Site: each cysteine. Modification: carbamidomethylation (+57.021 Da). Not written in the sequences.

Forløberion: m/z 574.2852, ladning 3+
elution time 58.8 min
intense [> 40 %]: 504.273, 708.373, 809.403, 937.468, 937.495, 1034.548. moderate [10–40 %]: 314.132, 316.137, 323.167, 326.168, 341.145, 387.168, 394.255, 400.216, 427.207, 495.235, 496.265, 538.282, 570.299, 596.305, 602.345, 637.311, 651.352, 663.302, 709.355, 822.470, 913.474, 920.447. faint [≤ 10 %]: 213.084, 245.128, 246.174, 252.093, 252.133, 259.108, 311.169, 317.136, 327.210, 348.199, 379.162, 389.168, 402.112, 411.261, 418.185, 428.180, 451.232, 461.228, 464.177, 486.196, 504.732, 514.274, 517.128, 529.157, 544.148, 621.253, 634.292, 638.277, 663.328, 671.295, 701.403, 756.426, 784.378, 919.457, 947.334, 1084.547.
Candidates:
- HIPM(+15.99)AAFQTGFSLER, probability 99%
Formula: C77H117N21O22S; Calculated mass: 1719.8403 Da; Mass error: -3.8 ppm; Intensity explained: 44%; Bonds covered: 9 of 14; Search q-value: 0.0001; Precursor neutral mass: 1719.834 Da
Fragment annotation:
504.273	y4+
651.352	y5+
708.373	y6+
809.403	y7+
937.468	y8+
1084.547	y9+
348.199	b3+
495.235	b4+
637.311	b6+
784.378	b7+
709.355	b13++
400.216	y3-NH3+
919.457	y8-H2O+
920.447	y8-NH3+
387.168	int PM(+15.99)AA

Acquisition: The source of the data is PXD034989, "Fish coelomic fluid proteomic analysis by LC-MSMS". Peptides were generated by digestion with trypsin. MS instrument: timsTOF Pro.